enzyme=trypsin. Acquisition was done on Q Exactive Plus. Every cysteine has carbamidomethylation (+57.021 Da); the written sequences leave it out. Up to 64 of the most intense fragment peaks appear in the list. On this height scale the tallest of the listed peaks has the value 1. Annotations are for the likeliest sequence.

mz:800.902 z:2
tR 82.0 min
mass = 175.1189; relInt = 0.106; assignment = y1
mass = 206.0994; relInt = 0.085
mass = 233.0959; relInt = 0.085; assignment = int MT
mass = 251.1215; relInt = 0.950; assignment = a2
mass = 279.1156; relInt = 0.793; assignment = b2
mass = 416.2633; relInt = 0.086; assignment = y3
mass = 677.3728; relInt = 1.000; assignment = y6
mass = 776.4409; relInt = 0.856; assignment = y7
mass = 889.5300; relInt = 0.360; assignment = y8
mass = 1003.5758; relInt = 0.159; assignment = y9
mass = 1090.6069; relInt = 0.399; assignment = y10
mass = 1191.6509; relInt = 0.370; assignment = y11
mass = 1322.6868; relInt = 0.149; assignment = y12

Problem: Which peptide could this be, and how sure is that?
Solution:
  MFMTSNLVGGFLQR, probability 0.99

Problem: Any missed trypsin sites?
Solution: Zero.